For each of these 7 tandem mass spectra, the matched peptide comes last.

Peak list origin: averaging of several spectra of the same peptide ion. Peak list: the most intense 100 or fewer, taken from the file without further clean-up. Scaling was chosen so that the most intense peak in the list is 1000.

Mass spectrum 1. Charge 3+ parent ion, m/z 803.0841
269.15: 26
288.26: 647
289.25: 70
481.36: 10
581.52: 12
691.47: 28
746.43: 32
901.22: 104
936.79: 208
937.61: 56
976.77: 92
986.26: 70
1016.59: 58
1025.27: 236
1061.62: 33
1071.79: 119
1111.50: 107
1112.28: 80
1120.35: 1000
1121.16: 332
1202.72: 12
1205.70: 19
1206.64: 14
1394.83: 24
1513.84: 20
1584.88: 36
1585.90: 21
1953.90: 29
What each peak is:
y2	288.26
y11	1205.70
y16²⁺	901.22
y17²⁺	936.79
y18²⁺	986.26
y20²⁺	1071.79
y21²⁺	1120.35
b11	1016.59
b12	1202.72
y18-NH3	1953.90
y21-H2O²⁺ or y21-NH3²⁺	1111.50
y11 13C	1206.64
Rank 1: APPGNVAGNHTWVGAPQRPPDLR
Est. probability: 90%

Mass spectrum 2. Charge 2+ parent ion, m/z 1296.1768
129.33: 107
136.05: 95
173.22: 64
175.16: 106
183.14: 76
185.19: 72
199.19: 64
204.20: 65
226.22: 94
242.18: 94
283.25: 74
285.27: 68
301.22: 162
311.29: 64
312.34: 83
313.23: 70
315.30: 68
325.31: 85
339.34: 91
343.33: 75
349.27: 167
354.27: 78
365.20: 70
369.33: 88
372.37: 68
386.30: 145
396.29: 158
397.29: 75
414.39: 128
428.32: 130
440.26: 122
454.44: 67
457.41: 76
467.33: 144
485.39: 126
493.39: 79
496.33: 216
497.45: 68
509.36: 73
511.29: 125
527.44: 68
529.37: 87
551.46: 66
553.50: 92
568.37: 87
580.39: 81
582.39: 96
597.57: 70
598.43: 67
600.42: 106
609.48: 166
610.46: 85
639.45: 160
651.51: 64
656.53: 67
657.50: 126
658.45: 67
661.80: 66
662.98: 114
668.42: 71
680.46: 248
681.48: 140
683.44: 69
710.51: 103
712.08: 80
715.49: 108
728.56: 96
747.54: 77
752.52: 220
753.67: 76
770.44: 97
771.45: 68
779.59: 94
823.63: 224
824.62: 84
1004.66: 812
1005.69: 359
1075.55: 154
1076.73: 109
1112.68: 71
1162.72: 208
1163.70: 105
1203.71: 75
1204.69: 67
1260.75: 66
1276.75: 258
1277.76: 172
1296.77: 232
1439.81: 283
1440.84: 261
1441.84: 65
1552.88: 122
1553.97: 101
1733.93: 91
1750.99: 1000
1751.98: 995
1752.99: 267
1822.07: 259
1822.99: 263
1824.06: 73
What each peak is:
y1	175.16
y3	349.27
y4	496.33
y5	609.48
y6	680.46
y7	779.59
y9	1004.66
y10	1075.55
y11	1162.72
y12	1276.75
y13	1439.81
y14	1552.88
y16	1750.99
y17	1822.07
y25²⁺	1260.75
b2	173.22
b4	301.22
b5	414.39
b6	485.39
b7	600.42
b8	657.50
b9	770.44
y16-NH3	1733.93
b3-H2O	226.22
b4-H2O	283.25
b5-H2O	396.29
b6-H2O	467.33
b7-H2O	582.39
b8-H2O	639.45
b9-H2O	752.52
b10-H2O	823.63
a5	386.30
a6	457.41
immonium Y	136.05
y4 13C	497.45
y5 13C	610.46
b8 13C	658.45
y6 13C	681.48
b9-H2O 13C	753.67
b10-H2O 13C	824.62
y9 13C	1005.69
y10 13C	1076.73
y11 13C	1163.70
y12 13C	1277.76
y13 13C	1440.84
y14 13C	1553.97
y16 13C	1751.98
y17 13C	1822.99
Rank 1: ATAGIADGLAPTLYNSAPQVALFSSR
Est. probability: 99%

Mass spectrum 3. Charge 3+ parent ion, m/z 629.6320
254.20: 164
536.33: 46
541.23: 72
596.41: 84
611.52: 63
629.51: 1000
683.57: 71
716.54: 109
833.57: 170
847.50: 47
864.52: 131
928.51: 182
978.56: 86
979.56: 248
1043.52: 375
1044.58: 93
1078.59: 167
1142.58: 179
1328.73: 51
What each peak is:
y5	596.41
y8	928.51
y9	1043.52
y10	1142.58
y11	1328.73
b6-H2O	541.23
y9 13C	1044.58
Rank 1: DAGLTTWVDQM[Oxidation]GNIHGR
Est. probability: 90%

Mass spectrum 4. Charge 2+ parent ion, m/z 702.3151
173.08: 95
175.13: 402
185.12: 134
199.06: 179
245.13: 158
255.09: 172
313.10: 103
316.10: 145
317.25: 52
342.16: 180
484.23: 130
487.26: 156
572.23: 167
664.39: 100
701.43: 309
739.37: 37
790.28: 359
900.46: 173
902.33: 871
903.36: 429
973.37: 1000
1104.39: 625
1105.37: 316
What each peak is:
y1	175.13
y4	572.23
y7	902.33
y8	973.37
y8²⁺	487.26
y9	1104.39
b5-H2O	484.23
y7 13C	903.36
y9 13C	1105.37
Rank 1: DALMALGC[Carbamidomethyl]MEHR
Est. probability: 90%

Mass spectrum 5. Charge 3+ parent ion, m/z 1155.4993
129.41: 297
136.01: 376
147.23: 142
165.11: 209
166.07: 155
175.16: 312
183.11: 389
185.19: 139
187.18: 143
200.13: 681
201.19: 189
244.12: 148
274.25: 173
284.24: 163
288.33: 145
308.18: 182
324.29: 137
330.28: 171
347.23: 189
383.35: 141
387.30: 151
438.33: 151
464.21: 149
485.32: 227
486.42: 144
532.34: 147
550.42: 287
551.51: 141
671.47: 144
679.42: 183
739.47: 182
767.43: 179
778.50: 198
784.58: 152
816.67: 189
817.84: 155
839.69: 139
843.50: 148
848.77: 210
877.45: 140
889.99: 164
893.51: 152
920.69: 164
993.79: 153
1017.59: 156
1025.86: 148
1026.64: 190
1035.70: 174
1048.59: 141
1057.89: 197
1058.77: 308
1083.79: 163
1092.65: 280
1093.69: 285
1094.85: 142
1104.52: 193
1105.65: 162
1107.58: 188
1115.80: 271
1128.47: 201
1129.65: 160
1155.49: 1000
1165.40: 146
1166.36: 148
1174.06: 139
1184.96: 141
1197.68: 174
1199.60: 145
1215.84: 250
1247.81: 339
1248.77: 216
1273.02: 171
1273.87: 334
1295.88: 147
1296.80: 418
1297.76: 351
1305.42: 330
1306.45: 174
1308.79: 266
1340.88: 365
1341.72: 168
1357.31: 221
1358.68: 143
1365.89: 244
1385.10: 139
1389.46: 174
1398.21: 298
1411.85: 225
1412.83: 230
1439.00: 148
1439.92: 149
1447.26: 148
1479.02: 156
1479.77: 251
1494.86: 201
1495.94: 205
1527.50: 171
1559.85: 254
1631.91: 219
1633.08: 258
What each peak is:
y1	175.16
y2	274.25
y3	387.30
y4	550.42
y5	679.42
y6	778.50
y9	1035.70
y10	1092.65
y12	1296.80
y13	1411.85
y15²⁺	848.77
y19²⁺	1058.77
y20²⁺	1115.80
y21²⁺	1197.68
y23²⁺	1305.42
y24²⁺	1340.88
y25²⁺	1398.21
y26²⁺	1479.77
y27²⁺	1559.85
y28²⁺	1633.08
b2	200.13
b3	347.23
b21²⁺	1215.84
y4-H2O	532.34
y9-H2O	1017.59
b2-NH3	183.11
b19-H2O²⁺	1104.52
immonium Y	136.01
y4 13C	551.51
y12 13C	1297.76
y13 13C	1412.83
Rank 1: AQFC[Carbamidomethyl]YNADTYDSN[Deamidated]AFHM[Oxidation]DGFGGSLVEYIVR
Est. probability: 95%
Other candidates: AQFC[Carbamidomethyl]YN[Deamidated]ADTYDSNAFHM[Oxidation]DGFGGSLVEYIVR (5%)
These differ only in where the modification sits.

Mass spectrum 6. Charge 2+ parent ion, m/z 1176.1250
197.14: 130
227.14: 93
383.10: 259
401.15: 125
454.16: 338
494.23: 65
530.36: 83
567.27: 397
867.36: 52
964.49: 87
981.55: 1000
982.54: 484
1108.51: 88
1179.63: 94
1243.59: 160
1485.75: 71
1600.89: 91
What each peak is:
y3	401.15
y9	981.55
y11	1243.59
y13	1485.75
y14	1600.89
b4	454.16
b5	567.27
b10	1108.51
y3-H2O	383.10
y8-NH3	867.36
y9-NH3	964.49
y9 13C	982.54
Rank 1: APVWIALDEIM[Oxidation]DPQNLGAIIR
Est. probability: 90%

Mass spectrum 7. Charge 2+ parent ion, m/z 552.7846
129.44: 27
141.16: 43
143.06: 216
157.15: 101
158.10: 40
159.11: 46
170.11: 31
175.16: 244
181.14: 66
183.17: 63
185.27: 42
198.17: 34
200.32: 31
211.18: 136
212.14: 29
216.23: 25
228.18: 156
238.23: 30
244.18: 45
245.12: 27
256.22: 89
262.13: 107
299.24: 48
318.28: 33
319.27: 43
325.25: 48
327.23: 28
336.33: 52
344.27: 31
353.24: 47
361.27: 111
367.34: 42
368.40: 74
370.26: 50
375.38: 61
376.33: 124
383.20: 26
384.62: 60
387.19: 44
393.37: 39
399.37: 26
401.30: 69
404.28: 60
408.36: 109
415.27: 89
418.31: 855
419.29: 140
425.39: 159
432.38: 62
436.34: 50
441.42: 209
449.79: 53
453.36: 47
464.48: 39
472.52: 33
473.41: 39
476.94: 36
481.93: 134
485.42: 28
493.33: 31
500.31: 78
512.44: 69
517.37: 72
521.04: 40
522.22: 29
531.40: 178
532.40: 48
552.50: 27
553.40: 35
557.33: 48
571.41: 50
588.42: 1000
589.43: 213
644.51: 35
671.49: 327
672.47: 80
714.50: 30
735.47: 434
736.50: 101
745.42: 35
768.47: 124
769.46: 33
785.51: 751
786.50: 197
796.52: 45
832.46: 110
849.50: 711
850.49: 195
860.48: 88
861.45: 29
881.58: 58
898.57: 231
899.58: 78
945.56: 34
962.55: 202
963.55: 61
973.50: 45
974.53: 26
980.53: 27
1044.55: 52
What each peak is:
y1	175.16
y2	361.27
y3	418.31
y4	531.40
y5	588.42
y6	735.47
y7	849.50
y7²⁺	425.39
y8	962.55
y8²⁺	481.93
b2	143.06
b3	256.22
b4	370.26
b5	517.37
y1-H2O	157.15
y2-NH3	344.27
y3-NH3	401.30
y5-NH3	571.41
y7-NH3	832.46
y8-NH3	945.56
b3-H2O	238.23
b4-NH3	353.24
b5-NH3	500.31
b6-NH3	557.33
a3	228.18
immonium W	159.11
y3 13C	419.29
y4 13C	532.40
y5 13C	589.43
y6 13C	736.50
y7 13C	850.49
y8 13C	963.55
Rank 1: AALNM[Oxidation]GIGWR
Est. probability: 99%

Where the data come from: Biological source: Zea mays. Fragmentation by HCD. Fragments were measured at unit resolution, so match them within 0.5 m/z.